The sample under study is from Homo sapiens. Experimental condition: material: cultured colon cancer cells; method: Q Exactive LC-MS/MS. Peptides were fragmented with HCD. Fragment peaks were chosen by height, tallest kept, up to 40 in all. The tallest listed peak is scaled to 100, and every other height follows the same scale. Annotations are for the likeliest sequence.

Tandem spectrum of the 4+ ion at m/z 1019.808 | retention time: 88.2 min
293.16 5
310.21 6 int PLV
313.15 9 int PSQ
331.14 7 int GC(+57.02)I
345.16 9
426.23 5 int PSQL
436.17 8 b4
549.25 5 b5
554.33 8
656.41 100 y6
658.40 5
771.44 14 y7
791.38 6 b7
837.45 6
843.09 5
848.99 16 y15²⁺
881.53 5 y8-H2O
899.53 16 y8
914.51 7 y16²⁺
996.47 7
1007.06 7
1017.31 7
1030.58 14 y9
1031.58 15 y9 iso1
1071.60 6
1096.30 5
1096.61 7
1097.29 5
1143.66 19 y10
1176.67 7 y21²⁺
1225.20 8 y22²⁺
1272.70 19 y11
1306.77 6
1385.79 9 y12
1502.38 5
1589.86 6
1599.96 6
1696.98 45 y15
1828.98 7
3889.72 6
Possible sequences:
1. AFGC(+57.02)ILEGPEPSQLKPLVIQAMPTLIELMKDPSVVVR	fairly confident, 90%
Modified residues: carbamidomethylation on C4; Monoisotopic mass: 4075.1924 Da; Explained intensity: 74%; Source protein: Importin subunit beta-1 (KPNB1, Q14974); Location: 389-425; Taxon: Homo sapiens; Observed mass: 4075.203 Da